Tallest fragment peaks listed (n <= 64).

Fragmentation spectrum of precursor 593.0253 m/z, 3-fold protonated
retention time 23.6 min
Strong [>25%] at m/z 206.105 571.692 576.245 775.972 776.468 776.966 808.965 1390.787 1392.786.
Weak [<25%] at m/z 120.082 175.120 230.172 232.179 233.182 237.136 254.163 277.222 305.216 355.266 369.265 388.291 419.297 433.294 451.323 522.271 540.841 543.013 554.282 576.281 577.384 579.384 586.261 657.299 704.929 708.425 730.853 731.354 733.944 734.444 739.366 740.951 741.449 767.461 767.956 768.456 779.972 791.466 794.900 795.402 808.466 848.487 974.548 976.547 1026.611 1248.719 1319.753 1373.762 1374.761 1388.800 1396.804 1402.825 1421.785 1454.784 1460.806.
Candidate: [+304.2071]-K[+304.2071]QGM[+15.9949]EQK[+304.2071]
Confidence in the match: high
Also possible: n/a
PTMs: a TMTpro tag on the N-terminus, a TMTpro tag on K1, oxidation on M4 and a TMTpro tag on K7
Error: +8.7 ppm
Bonds covered: 5 of 6
Protein match: Protein bassoon (Bsn, O88737)
Residues: 3371-3377
Precursor neutral mass: 1776.054 Da
Order not shown by the fragments: G3-M4
Fragment annotation: 571.692: prec-CH4SO 3+; 451.323: y(1); 976.547: y(6)-CH4SO; 848.487: y(5)-CH4SO; 305.216: intact tag; 791.466: y(4)-CH4SO; 579.384: y(2); 708.425: y(3); 369.265: b(1) 2+; 433.294: b(2) 2+

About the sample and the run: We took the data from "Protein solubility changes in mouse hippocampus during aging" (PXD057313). Source species: Mus musculus. Sample conditions: run type: fraction series; material: hippocampus; fraction: 8. Proteins were cut into peptides with trypsin. Acquired on Orbitrap Exploris 480 with HCD.